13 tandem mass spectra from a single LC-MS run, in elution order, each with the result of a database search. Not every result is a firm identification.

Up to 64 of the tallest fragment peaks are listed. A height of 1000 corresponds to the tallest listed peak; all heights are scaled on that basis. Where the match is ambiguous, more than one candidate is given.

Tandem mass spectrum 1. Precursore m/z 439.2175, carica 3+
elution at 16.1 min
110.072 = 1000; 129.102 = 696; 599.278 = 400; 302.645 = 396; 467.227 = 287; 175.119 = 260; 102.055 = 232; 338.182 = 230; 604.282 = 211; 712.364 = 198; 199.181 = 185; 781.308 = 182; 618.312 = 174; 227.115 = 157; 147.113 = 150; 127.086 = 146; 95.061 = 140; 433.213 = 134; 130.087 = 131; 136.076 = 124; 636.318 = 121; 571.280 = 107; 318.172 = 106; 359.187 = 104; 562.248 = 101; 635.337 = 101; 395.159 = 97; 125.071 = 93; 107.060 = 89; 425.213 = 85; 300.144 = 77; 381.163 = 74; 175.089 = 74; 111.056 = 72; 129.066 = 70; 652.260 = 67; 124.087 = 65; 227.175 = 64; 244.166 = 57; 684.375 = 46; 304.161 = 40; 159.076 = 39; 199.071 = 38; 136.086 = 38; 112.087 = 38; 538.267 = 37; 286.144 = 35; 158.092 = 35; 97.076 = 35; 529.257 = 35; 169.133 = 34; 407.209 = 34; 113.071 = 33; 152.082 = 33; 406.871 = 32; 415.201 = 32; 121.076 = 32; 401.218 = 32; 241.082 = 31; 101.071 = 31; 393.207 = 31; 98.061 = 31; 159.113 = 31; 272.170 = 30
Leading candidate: (+26)-ASREEIHEYR
Match probability: 0.75
Other contenders: something unlisted [0.25]
Ions assigned: 98.061 b1, 102.055 imm(E), 110.072 imm(H), 112.087 imm(R-NH3), 136.076 imm(Y), 158.092 y1-NH3, 175.119 y1, 300.144 b5++, 302.645 y4++, 338.182 y2, 359.187 y5++, 415.201 y6-NH3++, 425.213 b7++, 433.213 p-H2O+++, 467.227 y3, 571.280 a5, 599.278 b5, 604.282 y4, 712.364 b6

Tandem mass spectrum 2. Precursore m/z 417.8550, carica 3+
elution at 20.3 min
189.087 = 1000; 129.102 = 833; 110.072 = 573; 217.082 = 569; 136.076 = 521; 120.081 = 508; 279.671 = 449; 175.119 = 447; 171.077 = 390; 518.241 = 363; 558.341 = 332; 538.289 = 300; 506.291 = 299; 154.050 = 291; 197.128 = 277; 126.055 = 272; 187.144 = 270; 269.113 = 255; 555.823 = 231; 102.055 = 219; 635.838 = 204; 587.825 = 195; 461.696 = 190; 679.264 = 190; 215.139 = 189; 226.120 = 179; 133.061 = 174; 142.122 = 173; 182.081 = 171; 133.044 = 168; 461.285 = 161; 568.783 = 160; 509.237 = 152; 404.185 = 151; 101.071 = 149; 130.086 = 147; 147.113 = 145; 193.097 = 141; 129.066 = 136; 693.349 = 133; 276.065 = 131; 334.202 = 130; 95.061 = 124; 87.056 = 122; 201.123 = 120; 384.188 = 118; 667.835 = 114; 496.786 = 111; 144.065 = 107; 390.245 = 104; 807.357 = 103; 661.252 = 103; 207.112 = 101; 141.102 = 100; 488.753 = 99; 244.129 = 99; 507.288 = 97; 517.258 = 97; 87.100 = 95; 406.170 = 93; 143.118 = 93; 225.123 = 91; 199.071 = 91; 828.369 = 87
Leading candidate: SELDKS(fo)SAHSY
Match probability: 0.45
Other contenders: SELDKSS(fo)AHSY [0.45]
These differ only in where the modification sits.
Ions assigned, assuming the first: 102.055 imm(E), 110.072 imm(H), 136.076 imm(Y), 182.081 y1, 189.087 a2, 199.071 b2-H2O, 217.082 b2, 269.113 y2, 404.185 y7++, 406.170 y3, 461.696 y8++, 509.237 y9-H2O++, 518.241 y9++, 661.252 y6-H2O, 679.264 y6, 807.357 y7, 828.369 b8-H2O

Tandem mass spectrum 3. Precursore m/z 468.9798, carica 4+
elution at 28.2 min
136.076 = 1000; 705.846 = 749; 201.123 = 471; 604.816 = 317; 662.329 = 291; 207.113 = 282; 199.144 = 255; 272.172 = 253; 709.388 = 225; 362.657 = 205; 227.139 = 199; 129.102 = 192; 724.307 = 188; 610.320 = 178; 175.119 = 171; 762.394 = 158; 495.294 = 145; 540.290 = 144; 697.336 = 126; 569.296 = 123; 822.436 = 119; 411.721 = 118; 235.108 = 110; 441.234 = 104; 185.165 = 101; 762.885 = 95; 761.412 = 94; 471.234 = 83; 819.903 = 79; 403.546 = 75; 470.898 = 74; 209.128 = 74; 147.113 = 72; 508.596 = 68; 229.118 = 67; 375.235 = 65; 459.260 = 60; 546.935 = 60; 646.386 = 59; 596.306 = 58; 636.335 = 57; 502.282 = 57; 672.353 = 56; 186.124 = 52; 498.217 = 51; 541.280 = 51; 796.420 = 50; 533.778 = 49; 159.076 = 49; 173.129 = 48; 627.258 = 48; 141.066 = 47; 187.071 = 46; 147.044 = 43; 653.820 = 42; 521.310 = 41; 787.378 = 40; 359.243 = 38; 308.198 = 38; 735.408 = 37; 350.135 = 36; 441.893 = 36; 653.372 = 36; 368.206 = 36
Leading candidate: YADLSDAANRNH(cam)EALR
Match probability: 0.65
Other contenders: YADLSDAANRNHE(cam)ALR [0.05]; something unlisted [0.30]
These differ only in where the modification sits.
Ions assigned, assuming the first: 136.076 imm(Y), 159.076 internal AD-CO, 173.129 internal LS-CO, 175.119 y1, 187.071 internal AD, 201.123 internal LS, 207.113 a2, 229.118 internal DL, 235.108 b2, 350.135 b3, 359.243 y3, 403.546 y10+++, 441.893 y11+++, 470.898 y12+++, 471.234 y12+++ isotope, 508.596 y13+++, 533.778 y8++, 546.935 y14+++, 569.296 y9++, 596.306 y10-NH3++, 604.816 y10++, 653.820 y11-NH3++, 662.329 y11++, 697.336 y12-NH3++, 705.846 y12++, 762.394 y13++, 819.903 y14++

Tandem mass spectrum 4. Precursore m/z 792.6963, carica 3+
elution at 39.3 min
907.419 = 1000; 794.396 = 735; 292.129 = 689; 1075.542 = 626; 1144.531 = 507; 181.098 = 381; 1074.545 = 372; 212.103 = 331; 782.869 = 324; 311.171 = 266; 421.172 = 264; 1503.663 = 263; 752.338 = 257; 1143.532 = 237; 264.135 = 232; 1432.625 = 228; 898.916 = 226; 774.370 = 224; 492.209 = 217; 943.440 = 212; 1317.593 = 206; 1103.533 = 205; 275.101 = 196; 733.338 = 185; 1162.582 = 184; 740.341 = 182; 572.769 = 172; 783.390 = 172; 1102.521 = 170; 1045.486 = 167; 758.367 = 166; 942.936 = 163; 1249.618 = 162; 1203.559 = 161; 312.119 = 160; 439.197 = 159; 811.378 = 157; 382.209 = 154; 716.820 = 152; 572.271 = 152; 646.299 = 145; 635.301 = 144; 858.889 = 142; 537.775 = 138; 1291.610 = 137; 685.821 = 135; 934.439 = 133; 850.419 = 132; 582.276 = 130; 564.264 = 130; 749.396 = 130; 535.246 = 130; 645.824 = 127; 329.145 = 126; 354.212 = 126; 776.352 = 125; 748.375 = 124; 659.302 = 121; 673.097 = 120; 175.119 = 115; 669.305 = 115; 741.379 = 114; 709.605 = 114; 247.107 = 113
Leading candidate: YQEAAPNVAN(deam)NTGPHAASC(cam)FGAK
Match probability: 0.90
Other contenders: YQEAAPNVANN(deam)TGPHAASC(cam)FGAK [0.05]
These differ only in where the modification sits.
Precursor mass error: +2.9 ppm
Intensity explained: 45%
Ions assigned, assuming the first: 264.135 a2, 275.101 b2-NH3, 292.129 b2, 311.171 internal PNV, 329.145 internal QEA, 382.209 internal APNV, 421.172 b3, 492.209 b4, 582.276 y5, 659.302 y13++, 669.305 y6, 716.820 y14++, 740.341 y7, 752.338 y15++, 811.378 y8, 858.889 y17++, 898.916 y18-NH3++, 907.419 y18++, 942.936 y19++, 943.440 y19++ isotope, 1045.486 y10, 1102.521 y11, 1103.533 y11 isotope, 1203.559 y12, 1317.593 y13, 1432.625 y14, 1503.663 y15

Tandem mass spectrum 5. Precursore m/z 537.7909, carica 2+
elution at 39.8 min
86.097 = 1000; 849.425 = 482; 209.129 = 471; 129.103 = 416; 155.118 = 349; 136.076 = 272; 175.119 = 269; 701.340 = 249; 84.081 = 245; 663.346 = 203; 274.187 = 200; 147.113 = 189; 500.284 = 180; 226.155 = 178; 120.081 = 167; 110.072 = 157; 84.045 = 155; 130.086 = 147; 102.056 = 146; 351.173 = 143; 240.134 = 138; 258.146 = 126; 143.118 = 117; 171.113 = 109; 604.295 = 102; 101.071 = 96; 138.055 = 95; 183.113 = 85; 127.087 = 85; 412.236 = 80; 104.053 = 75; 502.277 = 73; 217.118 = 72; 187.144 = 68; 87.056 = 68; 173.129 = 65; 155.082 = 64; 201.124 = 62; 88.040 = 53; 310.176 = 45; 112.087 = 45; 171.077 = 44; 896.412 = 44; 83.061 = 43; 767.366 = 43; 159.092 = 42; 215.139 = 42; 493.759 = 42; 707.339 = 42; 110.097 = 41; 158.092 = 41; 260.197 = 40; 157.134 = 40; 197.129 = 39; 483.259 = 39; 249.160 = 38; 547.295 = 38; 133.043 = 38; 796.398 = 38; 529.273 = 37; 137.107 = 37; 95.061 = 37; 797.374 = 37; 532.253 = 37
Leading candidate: (+26)-AKWYPEVR
Match probability: 0.70
Other contenders: something unlisted [0.30]
Ions assigned: 84.045 imm(E-H2O), 84.081 imm(K-NH3), 102.056 imm(E), 112.087 imm(R-NH3), 136.076 imm(Y), 158.092 y1-NH3, 159.092 imm(W), 175.119 y1, 209.129 b2-NH3, 226.155 b2, 274.187 y2, 412.236 b3, 483.259 y4-NH3, 500.284 y4, 529.273 p-NH3++, 663.346 y5, 849.425 y6

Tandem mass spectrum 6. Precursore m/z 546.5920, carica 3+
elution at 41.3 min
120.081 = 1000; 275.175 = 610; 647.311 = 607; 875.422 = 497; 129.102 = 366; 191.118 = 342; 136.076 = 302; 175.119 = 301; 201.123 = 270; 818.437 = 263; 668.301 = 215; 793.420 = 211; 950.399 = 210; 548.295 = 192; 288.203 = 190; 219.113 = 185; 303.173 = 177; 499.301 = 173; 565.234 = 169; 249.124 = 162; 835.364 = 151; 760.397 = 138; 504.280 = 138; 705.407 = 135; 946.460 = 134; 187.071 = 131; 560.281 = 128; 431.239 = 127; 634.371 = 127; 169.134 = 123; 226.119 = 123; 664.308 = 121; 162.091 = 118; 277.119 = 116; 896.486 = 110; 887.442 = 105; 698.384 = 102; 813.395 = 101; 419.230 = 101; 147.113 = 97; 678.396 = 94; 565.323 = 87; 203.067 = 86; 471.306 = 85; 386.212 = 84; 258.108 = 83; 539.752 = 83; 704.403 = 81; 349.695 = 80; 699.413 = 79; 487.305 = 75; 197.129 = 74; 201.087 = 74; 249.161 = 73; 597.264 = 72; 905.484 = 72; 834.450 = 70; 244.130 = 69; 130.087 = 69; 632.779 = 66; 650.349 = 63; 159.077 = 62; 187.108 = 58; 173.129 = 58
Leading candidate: (+26)-YLAADKDGNVTC(cam)ER
Match probability: 0.80
Other contenders: something unlisted [0.20]
Ions assigned: 136.076 imm(Y), 162.091 a1, 175.119 y1, 258.108 internal AAD, 275.175 a2, 303.173 b2, 539.752 y9++, 560.281 b5, 565.234 y4, 597.264 y10++, 632.779 y11++, 664.308 y5, 668.301 y12++, 835.364 y7, 950.399 y8

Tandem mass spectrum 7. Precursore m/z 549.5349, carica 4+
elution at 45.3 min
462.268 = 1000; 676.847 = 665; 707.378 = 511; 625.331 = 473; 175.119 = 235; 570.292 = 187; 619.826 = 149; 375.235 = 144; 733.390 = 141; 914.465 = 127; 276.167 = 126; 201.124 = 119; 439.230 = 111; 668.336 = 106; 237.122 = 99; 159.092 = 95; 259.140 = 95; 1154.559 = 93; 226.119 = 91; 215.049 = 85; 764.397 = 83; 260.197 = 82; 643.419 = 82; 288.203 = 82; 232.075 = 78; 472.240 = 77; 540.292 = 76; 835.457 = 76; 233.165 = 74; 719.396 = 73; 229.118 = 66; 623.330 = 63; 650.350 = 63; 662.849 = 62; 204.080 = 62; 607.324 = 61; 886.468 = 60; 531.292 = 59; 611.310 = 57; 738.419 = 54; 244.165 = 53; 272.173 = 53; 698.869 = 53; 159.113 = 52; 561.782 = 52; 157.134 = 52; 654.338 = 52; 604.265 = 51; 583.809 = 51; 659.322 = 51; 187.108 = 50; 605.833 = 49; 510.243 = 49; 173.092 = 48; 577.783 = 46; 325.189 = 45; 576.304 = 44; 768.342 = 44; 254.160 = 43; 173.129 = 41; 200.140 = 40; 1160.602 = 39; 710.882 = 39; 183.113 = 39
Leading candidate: WSVHIAMH(cam)PQVNIYSVTR
Match probability: 0.55
Other contenders: WSVHIAM(cam)HPQVNIYSVTR [0.10]; (cam)-WSVHIAMHPQVNIYSVTR [0.05]; something unlisted [0.30]
These differ only in where the modification sits.
Ions assigned, assuming the first: 159.092 imm(W), 159.113 internal SV-CO, 173.129 internal VT-CO, 175.119 y1, 183.113 internal VT-H2O, 187.108 internal SV, 201.124 internal VT, 226.119 internal PQ, 259.140 y2-NH3, 276.167 y2, 325.189 internal PQV, 375.235 y3, 439.230 internal PQVN, 462.268 y4, 510.243 b4, 531.292 y9-H2O++, 540.292 y9++, 607.324 y5-H2O, 623.330 b5, 625.331 y5, 738.419 y6

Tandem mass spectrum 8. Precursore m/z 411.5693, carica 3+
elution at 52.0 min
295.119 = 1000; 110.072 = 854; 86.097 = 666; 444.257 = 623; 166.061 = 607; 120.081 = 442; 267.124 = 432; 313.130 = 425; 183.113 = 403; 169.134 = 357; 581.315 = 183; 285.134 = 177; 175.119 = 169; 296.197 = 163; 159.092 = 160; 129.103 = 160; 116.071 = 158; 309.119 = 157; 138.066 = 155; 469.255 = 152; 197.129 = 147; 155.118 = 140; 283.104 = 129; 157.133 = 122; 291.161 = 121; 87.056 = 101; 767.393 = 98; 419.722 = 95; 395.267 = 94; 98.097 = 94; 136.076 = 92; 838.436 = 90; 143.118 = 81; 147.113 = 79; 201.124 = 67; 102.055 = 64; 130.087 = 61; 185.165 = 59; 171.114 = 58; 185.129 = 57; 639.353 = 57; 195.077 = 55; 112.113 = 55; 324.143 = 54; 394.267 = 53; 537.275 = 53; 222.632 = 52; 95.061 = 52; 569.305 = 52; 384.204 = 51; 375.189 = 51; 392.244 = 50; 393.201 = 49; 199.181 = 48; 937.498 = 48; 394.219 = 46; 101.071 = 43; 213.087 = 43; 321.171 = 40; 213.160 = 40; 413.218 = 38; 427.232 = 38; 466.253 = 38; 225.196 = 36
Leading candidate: (+26)-VGIVAWHPTAR
Match probability: 0.70
Other contenders: something unlisted [0.30]
Ions assigned: 86.097 imm(L/I), 98.097 a1, 110.072 imm(H), 143.118 internal GI-CO, 155.118 a2, 159.092 imm(W), 171.114 internal GI, 175.119 y1, 183.113 b2, 185.165 internal IV-CO, 213.160 internal IV, 222.632 y4++, 291.161 y5++, 296.197 b3, 384.204 y6++, 395.267 b4, 419.722 y7++, 427.232 y4-NH3, 444.257 y4, 469.255 y8++, 581.315 y5, 767.393 y6, 838.436 y7, 937.498 y8

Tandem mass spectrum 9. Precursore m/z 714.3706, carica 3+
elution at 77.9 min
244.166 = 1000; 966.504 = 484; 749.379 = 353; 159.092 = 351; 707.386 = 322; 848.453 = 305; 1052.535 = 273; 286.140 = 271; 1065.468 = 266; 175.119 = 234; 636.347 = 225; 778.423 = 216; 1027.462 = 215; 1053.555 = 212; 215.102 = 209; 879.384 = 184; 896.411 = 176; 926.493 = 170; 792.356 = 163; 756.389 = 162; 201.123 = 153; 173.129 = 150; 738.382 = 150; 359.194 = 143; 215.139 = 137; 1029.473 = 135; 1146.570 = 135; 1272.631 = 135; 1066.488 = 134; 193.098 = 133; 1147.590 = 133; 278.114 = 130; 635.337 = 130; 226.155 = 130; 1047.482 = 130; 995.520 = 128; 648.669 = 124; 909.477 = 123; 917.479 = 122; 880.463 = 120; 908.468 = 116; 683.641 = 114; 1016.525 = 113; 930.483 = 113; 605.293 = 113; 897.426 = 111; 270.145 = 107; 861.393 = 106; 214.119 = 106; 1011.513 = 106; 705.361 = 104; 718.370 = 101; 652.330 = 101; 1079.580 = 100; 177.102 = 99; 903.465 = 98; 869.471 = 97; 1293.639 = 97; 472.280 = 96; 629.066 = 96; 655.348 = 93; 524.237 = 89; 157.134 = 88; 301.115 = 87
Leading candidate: (+26)-DKITGQSLGYGFVNYIDPK
Match probability: 0.80
Other contenders: something unlisted [0.20]
Ions assigned: 226.155 y2-H2O, 244.166 y2, 270.145 b2, 278.114 internal GYG, 359.194 y3, 472.280 y4, 635.337 y5, 652.330 b6-NH3, 738.382 b7-H2O, 749.379 y6, 756.389 b7, 848.453 y7, 869.471 b8, 908.468 b9-H2O, 909.477 b9-NH3, 926.493 b9, 995.520 y8, 1052.535 y9, 1146.570 b11, 1272.631 y11, 1293.639 b12

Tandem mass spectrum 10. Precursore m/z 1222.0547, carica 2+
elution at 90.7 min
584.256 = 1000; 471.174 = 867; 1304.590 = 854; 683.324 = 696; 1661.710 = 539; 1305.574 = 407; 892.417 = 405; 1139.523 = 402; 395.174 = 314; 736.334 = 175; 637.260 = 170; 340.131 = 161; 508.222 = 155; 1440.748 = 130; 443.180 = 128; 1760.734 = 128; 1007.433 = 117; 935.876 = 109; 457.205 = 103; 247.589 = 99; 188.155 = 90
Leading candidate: C(pyrocam)PVMLVVGDNAPAEDGVVEC(cam)NSK
Match probability: 0.70
Other contenders: something unlisted [0.30]
Ions assigned: 340.131 b3, 443.180 a4, 471.174 b4, 508.222 y4, 584.256 b5, 637.260 y5, 683.324 b6, 736.334 y6, 892.417 y8, 1007.433 y9, 1139.523 b11, 1304.590 y12, 1661.710 y16

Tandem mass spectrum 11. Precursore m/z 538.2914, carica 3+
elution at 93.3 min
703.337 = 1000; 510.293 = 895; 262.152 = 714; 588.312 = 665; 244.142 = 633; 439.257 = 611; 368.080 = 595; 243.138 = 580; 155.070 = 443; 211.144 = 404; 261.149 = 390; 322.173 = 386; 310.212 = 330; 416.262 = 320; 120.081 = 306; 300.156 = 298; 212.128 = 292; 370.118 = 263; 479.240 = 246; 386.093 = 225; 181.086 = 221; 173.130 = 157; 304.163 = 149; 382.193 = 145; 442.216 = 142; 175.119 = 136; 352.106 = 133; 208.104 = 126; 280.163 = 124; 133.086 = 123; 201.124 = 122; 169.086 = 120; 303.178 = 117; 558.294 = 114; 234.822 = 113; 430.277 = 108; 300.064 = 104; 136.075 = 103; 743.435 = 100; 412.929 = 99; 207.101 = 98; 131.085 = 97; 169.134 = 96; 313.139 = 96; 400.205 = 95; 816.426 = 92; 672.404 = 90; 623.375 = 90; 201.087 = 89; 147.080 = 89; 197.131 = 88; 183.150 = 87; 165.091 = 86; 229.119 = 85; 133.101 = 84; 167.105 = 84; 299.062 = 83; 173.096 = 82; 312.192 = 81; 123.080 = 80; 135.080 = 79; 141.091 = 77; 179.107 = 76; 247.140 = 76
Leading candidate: (+26)-LAVEALSSLDGDLAGR
Match probability: 0.90
Precursor mass error: +3.4 ppm
Intensity explained: 36%
Ions assigned: 175.119 y1, 183.150 a2, 211.144 b2, 300.156 internal AVE, 303.178 y3, 310.212 b3, 400.205 y8-NH3++, 416.262 y4, 439.257 b4, 510.293 b5, 588.312 y6, 623.375 b6, 703.337 y7, 816.426 y8

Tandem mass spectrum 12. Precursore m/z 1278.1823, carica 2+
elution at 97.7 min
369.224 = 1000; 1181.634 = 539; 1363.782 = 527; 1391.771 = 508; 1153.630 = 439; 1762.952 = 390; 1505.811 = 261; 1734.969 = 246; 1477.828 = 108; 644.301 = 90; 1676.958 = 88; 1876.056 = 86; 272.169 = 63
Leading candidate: FSTSGLSISGLNPLPNPS(fo)YLLPPR
Match probability: 0.35
Other contenders: something unlisted [0.65]
Ions assigned: 272.169 y2, 369.224 y3, 1181.634 y10, 1391.771 y12, 1505.811 y13, 1762.952 y16, 1876.056 y17

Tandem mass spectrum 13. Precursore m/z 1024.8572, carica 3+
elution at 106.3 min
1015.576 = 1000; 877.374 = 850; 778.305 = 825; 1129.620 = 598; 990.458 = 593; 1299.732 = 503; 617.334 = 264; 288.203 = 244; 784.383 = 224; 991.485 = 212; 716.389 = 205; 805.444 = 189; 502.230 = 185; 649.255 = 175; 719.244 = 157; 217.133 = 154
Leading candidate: (+26)-AFADAM(ox)EVIPSTLAENAGLNPISTVTELR
Match probability: 0.40
Other contenders: something unlisted [0.60]
Ions assigned: 217.133 a2, 288.203 y2, 502.230 b5, 778.305 b7, 805.444 y7, 877.374 b8, 990.458 b9, 1015.576 y9, 1129.620 y10, 1299.732 y12

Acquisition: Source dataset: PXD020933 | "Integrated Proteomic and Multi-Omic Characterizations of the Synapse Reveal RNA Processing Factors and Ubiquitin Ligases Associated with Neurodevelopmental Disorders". Species listed for the study: Homo sapiens and Mus musculus. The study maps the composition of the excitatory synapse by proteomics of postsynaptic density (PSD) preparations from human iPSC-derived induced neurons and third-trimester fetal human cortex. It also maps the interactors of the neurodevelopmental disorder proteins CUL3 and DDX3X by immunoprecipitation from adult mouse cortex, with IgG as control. Conditions of this sample: strain: hiPSC-derived induced neurons; material: induced neurons; time: 3 weeks; extract: postsynaptic density fraction. The digesting enzyme was trypsin. Instrument: Q Exactive; fragmentation: HCD.